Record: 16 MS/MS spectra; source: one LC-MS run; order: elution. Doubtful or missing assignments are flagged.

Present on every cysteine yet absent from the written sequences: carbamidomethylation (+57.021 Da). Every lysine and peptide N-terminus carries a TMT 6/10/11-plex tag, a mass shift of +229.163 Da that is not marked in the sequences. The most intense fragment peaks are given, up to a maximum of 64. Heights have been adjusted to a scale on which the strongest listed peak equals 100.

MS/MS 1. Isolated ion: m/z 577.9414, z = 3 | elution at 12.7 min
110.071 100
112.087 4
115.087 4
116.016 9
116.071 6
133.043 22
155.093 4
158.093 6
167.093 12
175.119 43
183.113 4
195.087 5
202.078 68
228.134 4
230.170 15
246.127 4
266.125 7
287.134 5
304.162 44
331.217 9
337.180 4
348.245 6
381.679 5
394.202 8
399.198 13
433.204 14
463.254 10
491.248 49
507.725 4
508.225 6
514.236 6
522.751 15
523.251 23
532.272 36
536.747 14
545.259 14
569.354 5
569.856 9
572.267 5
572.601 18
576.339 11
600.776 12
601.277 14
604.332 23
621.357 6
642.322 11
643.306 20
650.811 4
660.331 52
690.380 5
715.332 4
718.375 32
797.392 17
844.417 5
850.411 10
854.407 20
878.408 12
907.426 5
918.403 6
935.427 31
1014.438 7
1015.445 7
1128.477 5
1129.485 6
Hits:
#1 TCLNCGHQVEER - secure, 99%
Bonds covered: 11 of 11
Identified fragments:
110.07  H immonium
660.33  y5+
491.25  b2+
304.16  y2+
175.12  y1+
532.27  y4+
718.38  b4+
935.43  b6+
604.33  b3+
133.04  C(cam) immonium
854.41  y7+
643.31  y5-NH3+
797.39  y6+
230.17  cleaved tag
536.75  b7++
433.20  y3+
601.28  b8++ isotope
399.20  y6++
600.78  b8++
878.41  b5+
167.09  int(GH-CO)
576.34  a3+
642.32  y5-H2O+
850.41  a5+
463.25  a2+
331.22  b1+
1015.45  y8+ isotope
266.13  int(HQ)
1014.44  y8+
158.09  y1-NH3+
918.40  b6-NH3+
1129.49  y9+ isotope
195.09  int(GH)
1128.48  y9+
690.38  a4+
572.27  prec-NH3+++
287.13  y2-NH3+
907.43  a6+
507.73  y8++
112.09  R-NH3 immonium
228.13  int(LN)

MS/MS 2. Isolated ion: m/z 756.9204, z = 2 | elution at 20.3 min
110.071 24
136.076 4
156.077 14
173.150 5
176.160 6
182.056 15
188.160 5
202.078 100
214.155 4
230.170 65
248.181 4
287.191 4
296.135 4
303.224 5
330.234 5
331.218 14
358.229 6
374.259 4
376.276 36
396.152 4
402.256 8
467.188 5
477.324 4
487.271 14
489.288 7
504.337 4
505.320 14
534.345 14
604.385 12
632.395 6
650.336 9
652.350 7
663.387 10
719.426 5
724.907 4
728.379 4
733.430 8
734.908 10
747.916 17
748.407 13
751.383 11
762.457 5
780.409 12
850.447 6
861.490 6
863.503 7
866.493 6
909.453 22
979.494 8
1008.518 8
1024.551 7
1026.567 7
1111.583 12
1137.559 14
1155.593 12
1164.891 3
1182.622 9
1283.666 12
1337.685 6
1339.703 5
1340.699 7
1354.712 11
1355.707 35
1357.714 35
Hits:
#1 QEYTVEGTK - secure, 99%
Bonds covered: 8 of 8
Identified fragments:
230.17  cleaved tag
376.28  y1+
747.92  prec-H2O++
487.27  b2+
534.35  y3+
1137.56  b8+
748.41  prec-NH3++
751.38  b4+
663.39  y4+
650.34  b3+
979.49  b6+
1026.57  y7+
863.50  y6+
358.23  b1+
850.45  b5+
330.23  a1+
762.46  y5+
136.08  Y immonium
477.32  y2+

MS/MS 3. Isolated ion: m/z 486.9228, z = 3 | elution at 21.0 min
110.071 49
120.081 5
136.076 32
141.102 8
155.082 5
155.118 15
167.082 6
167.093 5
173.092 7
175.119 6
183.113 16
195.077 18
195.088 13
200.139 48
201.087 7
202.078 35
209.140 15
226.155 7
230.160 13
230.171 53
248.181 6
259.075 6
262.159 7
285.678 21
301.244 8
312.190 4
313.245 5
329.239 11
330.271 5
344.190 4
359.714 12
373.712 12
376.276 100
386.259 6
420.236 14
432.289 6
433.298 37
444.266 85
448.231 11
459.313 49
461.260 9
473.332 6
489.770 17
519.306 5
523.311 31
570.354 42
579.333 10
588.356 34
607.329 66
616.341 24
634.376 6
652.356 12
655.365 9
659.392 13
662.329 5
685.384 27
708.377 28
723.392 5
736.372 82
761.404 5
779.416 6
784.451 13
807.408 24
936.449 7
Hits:
#1 VDYEAEM[+15.9949]K - secure, 99%
Bonds covered: 7 of 7
Identified fragments:
376.28  y1+
444.27  b2+
736.37  b4+
607.33  b3+
230.17  cleaved tag
459.31  y2-CH4SO+
588.36  y3-CH4SO+
136.08  Y immonium
523.31  y2+
708.38  a4+
807.41  b5+
659.39  y4-CH4SO+
230.16  y2-CH4SO++
652.36  y3+
329.24  b1+
579.33  a3+
301.24  a1+
262.16  y2++
936.45  b6+
779.42  a5+
723.39  y4+

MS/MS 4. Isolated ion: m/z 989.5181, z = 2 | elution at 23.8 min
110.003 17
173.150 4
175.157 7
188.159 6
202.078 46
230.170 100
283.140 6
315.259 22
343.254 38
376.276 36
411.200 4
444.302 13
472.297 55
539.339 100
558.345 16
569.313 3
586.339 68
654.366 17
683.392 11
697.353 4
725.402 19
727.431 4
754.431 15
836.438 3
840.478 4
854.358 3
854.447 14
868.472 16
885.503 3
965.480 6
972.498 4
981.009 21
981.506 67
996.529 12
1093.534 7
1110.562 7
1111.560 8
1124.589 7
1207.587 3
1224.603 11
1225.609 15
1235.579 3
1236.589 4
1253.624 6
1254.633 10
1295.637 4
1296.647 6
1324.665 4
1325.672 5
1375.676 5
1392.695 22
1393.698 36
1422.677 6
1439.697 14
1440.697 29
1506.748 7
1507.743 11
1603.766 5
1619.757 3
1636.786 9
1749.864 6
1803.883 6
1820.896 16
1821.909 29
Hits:
#1 LENPANQQEADYK - secure, 99%
Bonds covered: 12 of 12
Identified fragments:
539.34  y2+
230.17  cleaved tag
586.34  b3+
472.30  b2+
343.25  b1+
1393.70  y10+ isotope
376.28  y1+
315.26  a1+
1392.70  y10+
981.01  prec-NH3++
725.40  y4+
654.37  y3+
558.35  a3+
868.47  b6+
754.43  b5+
1225.61  y8+ isotope
1439.70  b11+
854.45  y5+
444.30  a2+
996.53  b7+
1507.74  y11+ isotope
1224.60  y8+
683.39  b4+
1111.56  y7+ isotope
1110.56  y7+
1124.59  b8+
1093.53  y7-NH3+
1506.75  y11+
1422.68  b11-NH3+
1296.65  y9+ isotope
1253.62  b9+
283.14  int(NPA)
965.48  y6-NH3+
1325.67  b10+ isotope
1375.68  y10-NH3+
1324.67  b10+
840.48  a6+
1295.64  y9+
411.20  int(PANQ)
836.44  y5-H2O+
569.31  b3-NH3+
1207.59  y8-NH3+

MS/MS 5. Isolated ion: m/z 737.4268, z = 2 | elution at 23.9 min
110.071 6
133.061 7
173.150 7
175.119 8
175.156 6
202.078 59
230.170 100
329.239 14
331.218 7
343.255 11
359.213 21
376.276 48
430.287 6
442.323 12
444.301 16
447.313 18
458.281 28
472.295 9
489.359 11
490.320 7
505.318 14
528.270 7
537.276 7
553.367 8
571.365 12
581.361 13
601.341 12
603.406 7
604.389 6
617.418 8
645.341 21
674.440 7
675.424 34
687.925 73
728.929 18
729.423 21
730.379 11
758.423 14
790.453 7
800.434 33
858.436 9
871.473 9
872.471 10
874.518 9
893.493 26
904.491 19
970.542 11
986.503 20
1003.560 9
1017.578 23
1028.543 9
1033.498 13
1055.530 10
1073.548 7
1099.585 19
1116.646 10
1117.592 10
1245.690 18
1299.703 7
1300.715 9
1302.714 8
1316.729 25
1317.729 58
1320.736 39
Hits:
#1 LTHPSFDAK - probable, 90%
Bonds covered: 5 of 8
Identified fragments:
230.17  cleaved tag
376.28  y1+
893.49  y6+
447.31  y2+
444.30  b2+
581.36  b3+
343.26  b1+
553.37  a3+
430.29  y2-NH3+
110.07  H immonium

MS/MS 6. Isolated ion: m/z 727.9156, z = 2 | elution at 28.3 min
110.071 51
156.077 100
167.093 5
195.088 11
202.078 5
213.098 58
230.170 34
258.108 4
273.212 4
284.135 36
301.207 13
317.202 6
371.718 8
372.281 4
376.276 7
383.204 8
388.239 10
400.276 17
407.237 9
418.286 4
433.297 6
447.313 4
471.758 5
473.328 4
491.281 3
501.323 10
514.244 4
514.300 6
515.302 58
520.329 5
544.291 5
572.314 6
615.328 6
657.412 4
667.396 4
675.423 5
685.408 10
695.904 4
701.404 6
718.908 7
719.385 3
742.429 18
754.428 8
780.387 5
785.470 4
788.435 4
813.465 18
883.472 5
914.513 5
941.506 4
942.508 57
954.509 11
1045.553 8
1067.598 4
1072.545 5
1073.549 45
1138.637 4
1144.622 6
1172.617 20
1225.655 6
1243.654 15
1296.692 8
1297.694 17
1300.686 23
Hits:
#1 SAIAESFSGK - probable, 90%
Bonds covered: 9 of 9
Identified fragments:
230.17  cleaved tag
954.51  y7+
388.24  b2+
501.32  b3+
754.43  y5+
376.28  y1+
718.91  prec-H2O++
701.40  b5+
317.20  b1+
433.30  y2+
520.33  y3+
883.47  y6+
788.44  b6+
667.40  y4+
1138.64  y9+
1067.60  y8+
473.33  a3+

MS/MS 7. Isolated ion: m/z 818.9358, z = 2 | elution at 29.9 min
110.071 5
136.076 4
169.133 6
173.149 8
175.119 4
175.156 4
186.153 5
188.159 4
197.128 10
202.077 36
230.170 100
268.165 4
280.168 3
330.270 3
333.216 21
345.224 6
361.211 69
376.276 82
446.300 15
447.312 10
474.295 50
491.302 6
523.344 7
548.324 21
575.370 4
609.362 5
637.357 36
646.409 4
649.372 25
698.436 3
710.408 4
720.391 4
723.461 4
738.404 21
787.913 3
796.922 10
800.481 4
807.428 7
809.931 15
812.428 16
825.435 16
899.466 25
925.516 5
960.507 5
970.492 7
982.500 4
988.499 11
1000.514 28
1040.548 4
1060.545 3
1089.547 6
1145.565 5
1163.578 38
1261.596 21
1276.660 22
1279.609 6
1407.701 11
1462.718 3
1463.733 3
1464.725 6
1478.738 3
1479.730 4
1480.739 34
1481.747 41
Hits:
#1 MIYTSYTGDK - secure, 99%
Bonds covered: 9 of 9
Identified fragments:
230.17  cleaved tag
376.28  y1+
361.21  b1+
474.30  b2+
1163.58  y8+
637.36  b3+
1000.51  y7+
899.47  y6+
649.37  y4+
1276.66  y9+
738.40  b4+
333.22  a1+
1261.60  b9+
548.32  y3+
825.44  b5+
812.43  y5+
446.30  a2+
809.93  prec-H2O++
988.50  b6+
970.49  b6-H2O+
807.43  b5-H2O+
1089.55  b7+
491.30  y2+
960.51  a6+
609.36  a3+
1145.57  y8-H2O+
710.41  a4+
136.08  Y immonium
720.39  b4-H2O+
982.50  y7-H2O+

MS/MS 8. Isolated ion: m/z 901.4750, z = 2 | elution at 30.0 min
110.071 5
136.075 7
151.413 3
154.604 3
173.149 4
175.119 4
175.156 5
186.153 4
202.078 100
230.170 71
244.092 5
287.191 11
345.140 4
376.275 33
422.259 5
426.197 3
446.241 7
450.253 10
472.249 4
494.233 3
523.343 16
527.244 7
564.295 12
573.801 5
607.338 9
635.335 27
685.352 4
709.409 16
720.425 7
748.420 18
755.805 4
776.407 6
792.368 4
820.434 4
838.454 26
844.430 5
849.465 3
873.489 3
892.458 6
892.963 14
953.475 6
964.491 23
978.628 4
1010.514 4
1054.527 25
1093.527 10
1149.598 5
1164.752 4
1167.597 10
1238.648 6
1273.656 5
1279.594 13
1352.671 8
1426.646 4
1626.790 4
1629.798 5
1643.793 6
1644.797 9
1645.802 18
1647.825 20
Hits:
#1 GYNAITDEGEFK - secure, 99%
Bonds covered: 10 of 11
Identified fragments:
230.17  cleaved tag
376.28  y1+
635.34  b4+
838.45  y5+
1054.53  y7+
964.49  b7+
748.42  b5+
709.41  y4+
523.34  y2+
892.96  prec-NH3++
1279.59  b10+
564.30  b3+
287.19  b1+
1093.53  b8+
1167.60  y8+
450.25  b2+
607.34  a4+
1352.67  y10+
136.08  Y immonium
720.43  a5+
953.48  y6+
1238.65  y9+
892.46  prec-H2O++
1149.60  y8-H2O+
422.26  a2+
1426.65  b11+
820.43  y5-H2O+
849.47  b6+

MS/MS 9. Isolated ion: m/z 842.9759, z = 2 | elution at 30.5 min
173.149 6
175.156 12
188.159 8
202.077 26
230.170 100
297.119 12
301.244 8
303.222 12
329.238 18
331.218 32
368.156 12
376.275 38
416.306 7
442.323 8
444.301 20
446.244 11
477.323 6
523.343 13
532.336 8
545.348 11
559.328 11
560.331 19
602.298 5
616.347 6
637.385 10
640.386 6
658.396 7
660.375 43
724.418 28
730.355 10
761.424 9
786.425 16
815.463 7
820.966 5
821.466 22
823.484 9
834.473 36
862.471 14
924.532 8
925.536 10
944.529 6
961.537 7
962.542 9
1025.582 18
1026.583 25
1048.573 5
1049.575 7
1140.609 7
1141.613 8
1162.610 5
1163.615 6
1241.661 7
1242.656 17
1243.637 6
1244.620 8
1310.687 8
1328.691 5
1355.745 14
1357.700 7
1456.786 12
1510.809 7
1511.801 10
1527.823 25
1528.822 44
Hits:
#1 VISEMGAQYTK - favoured, 80%
Identified fragments:
230.17  cleaved tag
376.28  y1+
821.47  y5-H2O+
329.24  b1+
301.24  a1+
442.32  b2+
658.40  b4+
477.32  y2+
640.39  y3+

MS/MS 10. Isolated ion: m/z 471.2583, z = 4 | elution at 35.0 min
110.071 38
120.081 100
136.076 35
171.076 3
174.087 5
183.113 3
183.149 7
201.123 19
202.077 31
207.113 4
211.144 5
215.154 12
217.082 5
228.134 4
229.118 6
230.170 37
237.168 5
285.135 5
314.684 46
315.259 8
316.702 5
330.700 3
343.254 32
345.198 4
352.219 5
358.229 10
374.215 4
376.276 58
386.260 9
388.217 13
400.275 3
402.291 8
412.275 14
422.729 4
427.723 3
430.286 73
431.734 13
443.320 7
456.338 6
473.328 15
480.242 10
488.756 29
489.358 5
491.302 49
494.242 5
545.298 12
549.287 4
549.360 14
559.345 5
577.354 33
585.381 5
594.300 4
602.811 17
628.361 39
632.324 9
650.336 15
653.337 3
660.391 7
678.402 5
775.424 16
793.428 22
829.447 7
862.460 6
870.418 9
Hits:
#1 LSFTDINSFHDK - secure, 99%
Bonds covered: 11 of 11
Identified fragments:
120.08  F immonium
430.29  b2+
376.28  y1+
491.30  y2+
314.68  y3++
628.36  y3+
110.07  H immonium
230.17  cleaved tag
577.35  b3+
343.25  b1+
488.76  y6++
793.43  b5+
201.12  int(DI-CO)
602.81  y8++
775.42  y4+
549.36  a3+
412.28  b2-H2O+
431.73  y5++
388.22  y4++
545.30  y7++
480.24  y6-NH3++
402.29  a2+
315.26  a1+
660.39  b4-H2O+
862.46  y5+
229.12  int(DI)
559.35  b3-H2O+
217.08  int(TD)
285.14  int(FH)
678.40  b4+
228.13  int(IN)
422.73  y5-H2O++
594.30  y8-NH3++
653.34  y9++

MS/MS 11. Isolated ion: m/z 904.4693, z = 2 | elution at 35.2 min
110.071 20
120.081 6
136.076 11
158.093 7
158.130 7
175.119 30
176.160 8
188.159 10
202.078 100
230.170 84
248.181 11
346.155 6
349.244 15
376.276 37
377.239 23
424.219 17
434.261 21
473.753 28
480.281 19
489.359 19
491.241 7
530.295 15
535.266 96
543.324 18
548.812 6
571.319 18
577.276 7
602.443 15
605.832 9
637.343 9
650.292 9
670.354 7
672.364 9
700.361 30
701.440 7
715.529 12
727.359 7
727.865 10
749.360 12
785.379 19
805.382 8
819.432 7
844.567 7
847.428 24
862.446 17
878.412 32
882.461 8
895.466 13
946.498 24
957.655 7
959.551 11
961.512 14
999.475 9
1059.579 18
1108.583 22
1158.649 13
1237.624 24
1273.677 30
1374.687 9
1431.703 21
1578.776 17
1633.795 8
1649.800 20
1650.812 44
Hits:
#1 FGHEFVLVDTAGMR - secure, 99%
Bonds covered: 10 of 13
Identified fragments:
535.27  y5+
230.17  cleaved tag
175.12  y1+
1273.68  b9+
700.36  b4+
847.43  b5+
946.50  b6+
1237.62  y11+
377.24  b1+
1108.58  y10+
1431.70  y13+
434.26  b2+
110.07  H immonium
543.32  a3+
1059.58  b7+
571.32  b3+
862.45  y8+
530.30  b7++
349.24  a1+
961.51  y9+
895.47  prec-H2O++
1158.65  b8+
749.36  y7+
637.34  b9++
672.36  a4+
1374.69  y12+
650.29  y6+
819.43  a5+
158.09  y1-NH3+
346.16  y3-NH3+
120.08  F immonium

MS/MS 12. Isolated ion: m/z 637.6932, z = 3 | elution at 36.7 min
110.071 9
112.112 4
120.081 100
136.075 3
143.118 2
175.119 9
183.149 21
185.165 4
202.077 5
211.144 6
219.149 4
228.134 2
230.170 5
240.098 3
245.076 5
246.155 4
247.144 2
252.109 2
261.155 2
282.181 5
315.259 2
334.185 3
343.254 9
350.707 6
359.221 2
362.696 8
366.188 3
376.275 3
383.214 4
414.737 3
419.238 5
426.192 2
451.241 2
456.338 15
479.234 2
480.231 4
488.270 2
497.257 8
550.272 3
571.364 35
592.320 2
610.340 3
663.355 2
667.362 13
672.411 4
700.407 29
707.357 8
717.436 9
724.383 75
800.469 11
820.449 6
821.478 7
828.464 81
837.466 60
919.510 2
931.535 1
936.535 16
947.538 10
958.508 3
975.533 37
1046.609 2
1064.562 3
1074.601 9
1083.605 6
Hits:
#1 LIDEQFVIGGINHAR - secure, 99%
Bonds covered: 14 of 14
Identified fragments:
120.08  F immonium
828.46  b5+
724.38  y7+
837.47  y8+
975.53  b6+
571.36  b3+
700.41  b4+
936.54  y9+
456.34  b2+
667.36  y6+
800.47  a5+
947.54  a6+
1074.60  b7+
175.12  y1+
110.07  H immonium
343.25  b1+
707.36  y7-NH3+
362.70  y7++
497.26  y4+
820.45  y8-NH3+
1083.61  y10+
419.24  y8++
245.08  int(DE)
230.17  cleaved tag
383.21  y3+
246.16  y2+
219.15  int(FV-CO)
672.41  a4+
480.23  y4-NH3+
366.19  y3-NH3+
610.34  y5+
958.51  b6-NH3+
334.19  y6++
252.11  int(NH)
228.13  int(IN)
315.26  a1+
1046.61  a7+
247.14  int(FV)
919.51  y9-NH3+

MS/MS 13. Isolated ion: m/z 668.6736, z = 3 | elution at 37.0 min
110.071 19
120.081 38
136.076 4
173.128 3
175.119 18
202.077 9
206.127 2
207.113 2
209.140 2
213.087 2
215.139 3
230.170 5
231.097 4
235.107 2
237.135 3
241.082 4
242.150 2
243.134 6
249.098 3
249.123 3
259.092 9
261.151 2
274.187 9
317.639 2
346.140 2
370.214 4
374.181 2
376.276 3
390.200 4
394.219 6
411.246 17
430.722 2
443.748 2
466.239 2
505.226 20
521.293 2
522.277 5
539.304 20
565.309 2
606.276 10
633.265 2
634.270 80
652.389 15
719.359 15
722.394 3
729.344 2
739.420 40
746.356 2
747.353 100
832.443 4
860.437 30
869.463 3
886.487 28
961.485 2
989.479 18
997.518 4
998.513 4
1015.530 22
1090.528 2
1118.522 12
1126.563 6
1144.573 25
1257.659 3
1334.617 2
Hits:
#1 CDELIEEFSLQHVR - secure, 99%
Bonds covered: 13 of 13
Identified fragments:
747.35  b4+
634.27  b3+
739.42  y6+
120.08  F immonium
860.44  b5+
886.49  y7+
1144.57  y9+
1015.53  y8+
505.23  b2+
539.30  y4+
110.07  H immonium
175.12  y1+
989.48  b6+
411.25  y3+
652.39  y5+
719.36  a4+
1118.52  b7+
606.28  a3+
274.19  y2+
259.09  int(EE)
1126.56  y9-H2O+
394.22  y3-NH3+
243.13  int(EL)
230.17  cleaved tag
522.28  y4-NH3+
241.08  int(EE-H2O)
832.44  a5+
370.21  y6++
231.10  int(EE-CO)
390.20  b1+
998.51  y8-NH3+
997.52  y8-H2O+
1257.66  y10+
722.39  y6-NH3+
215.14  int(EL-CO)
237.14  int(HV)
869.46  y7-NH3+
443.75  y7++
961.49  a6+
521.29  y4-H2O+
207.11  int(FS-CO)
1090.53  a7+
206.13  y3++
209.14  int(HV-CO)
466.24  int(SLQH)
1334.62  b9-H2O+
242.15  int(LQ)
729.34  b4-H2O+
235.11  int(FS)

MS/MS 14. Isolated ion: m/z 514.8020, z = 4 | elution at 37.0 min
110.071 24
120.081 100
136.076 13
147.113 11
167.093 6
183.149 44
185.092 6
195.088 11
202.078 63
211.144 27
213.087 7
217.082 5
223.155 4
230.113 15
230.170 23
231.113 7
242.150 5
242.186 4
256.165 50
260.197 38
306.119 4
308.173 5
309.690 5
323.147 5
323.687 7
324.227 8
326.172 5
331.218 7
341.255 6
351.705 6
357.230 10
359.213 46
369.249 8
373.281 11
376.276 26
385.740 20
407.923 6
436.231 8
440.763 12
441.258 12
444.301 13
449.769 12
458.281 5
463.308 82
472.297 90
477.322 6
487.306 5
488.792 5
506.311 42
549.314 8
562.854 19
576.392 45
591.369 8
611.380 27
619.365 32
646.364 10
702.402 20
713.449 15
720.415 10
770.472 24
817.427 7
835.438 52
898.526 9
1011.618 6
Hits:
#1 EIFTDPILQGHISK - secure, 99%
Bonds covered: 13 of 13
Identified fragments:
120.08  F immonium
472.30  b2+
463.31  y2+
835.44  b5+
359.21  b1+
576.39  y3+
183.15  int(PI-CO)
506.31  y7++
619.37  b3+
211.14  int(PI)
611.38  y9++
376.28  y1+
770.47  y5+
110.07  H immonium
230.17  cleaved tag
385.74  y5++
702.40  b4-H2O+
562.85  y8++
713.45  y4+
444.30  a2+
441.26  y6-NH3++
449.77  y6++
440.76  y6-H2O++
195.09  int(GH)
646.36  int(PILQGH)
720.42  b4+
357.23  y4++
898.53  y6+
324.23  int(PIL)
591.37  a3+
436.23  int(LQGH)
817.43  b5-H2O+
331.22  a1+
213.09  int(DP)
185.09  int(DP-CO)
1011.62  y7+
167.09  int(GH-CO)
407.92  y9+++
217.08  int(TD)
308.17  int(GHI)
326.17  int(DPI)
242.15  int(LQ)
323.15  int(QGH)
223.16  y2-H2O++

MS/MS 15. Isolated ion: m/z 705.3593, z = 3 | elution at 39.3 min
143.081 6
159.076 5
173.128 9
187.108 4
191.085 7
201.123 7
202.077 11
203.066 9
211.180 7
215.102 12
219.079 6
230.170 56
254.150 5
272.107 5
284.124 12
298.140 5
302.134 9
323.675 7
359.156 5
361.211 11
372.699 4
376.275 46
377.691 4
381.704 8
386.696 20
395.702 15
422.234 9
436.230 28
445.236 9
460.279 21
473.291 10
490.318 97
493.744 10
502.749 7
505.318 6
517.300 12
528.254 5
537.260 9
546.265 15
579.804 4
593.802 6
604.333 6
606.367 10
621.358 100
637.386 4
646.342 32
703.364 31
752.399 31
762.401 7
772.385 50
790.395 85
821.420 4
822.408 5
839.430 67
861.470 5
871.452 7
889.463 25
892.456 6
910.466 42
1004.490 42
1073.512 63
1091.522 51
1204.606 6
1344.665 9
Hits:
#1 MVGEGSVDSLASMMNK - secure, 99%
Bonds covered: 15 of 15
Identified fragments:
621.36  y3+
490.32  y2+
790.40  b6+
839.43  y5+
1073.51  b9-H2O+
230.17  cleaved tag
1091.52  b9+
772.39  b6-H2O+
376.28  y1+
1004.49  b8+
910.47  y6+
646.34  b4+
752.40  y4+
703.36  b5+
889.46  b7+
460.28  b2+
284.12  int(SVD-H2O)
517.30  b3+
215.10  int(VD)
361.21  b1+
473.29  y2-NH3+
302.13  int(SVD)
203.07  int(DS)
173.13  int(SL-CO)
1344.67  b12-H2O+
871.45  b7-H2O+
762.40  a6+
201.12  int(SL)
191.09  int(SM-CO)
1204.61  b10+
219.08  int(SM)
892.46  y6-H2O+
604.33  y3-NH3+
359.16  int(GSVD)
159.08  int(AS)
861.47  a7+
822.41  y5-NH3+
187.11  int(SV)
821.42  y5-H2O+

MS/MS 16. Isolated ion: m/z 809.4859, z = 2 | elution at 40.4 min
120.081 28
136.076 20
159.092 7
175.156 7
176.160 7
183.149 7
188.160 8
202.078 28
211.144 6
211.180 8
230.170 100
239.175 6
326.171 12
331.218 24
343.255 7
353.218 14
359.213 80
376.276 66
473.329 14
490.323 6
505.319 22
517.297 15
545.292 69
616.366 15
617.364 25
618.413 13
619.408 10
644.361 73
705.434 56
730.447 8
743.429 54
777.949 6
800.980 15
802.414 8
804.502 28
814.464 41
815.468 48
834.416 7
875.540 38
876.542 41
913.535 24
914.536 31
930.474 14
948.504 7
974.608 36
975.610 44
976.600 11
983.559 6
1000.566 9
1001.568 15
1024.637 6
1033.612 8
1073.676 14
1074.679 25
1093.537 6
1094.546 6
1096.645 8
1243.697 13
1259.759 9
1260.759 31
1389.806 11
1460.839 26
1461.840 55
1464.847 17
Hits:
#1 EWVVAVSLEK - secure, 99%
Bonds covered: 9 of 9
Identified fragments:
230.17  cleaved tag
359.21  b1+
644.36  b3+
545.29  b2+
376.28  y1+
705.43  y4+
743.43  b4+
975.61  y7+ isotope
876.54  y6+ isotope
814.46  b5+
875.54  y6+
974.61  y7+
804.50  y5+
331.22  a1+
913.54  b6+
505.32  y2+
616.37  a3+
517.30  a2+
1073.68  y8+
1000.57  b7+
1259.76  y9+
159.09  W immonium

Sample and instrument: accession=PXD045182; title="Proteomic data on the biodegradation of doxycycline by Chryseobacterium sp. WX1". Source species: Chryseobacterium sp. P567. Conditions of this sample: strain: WX1; material: cells; time: 24 h; medium: doxycycline degradation medium. Digest: trypsin. Spectra were recorded on Orbitrap Exploris 480 using HCD fragmentation.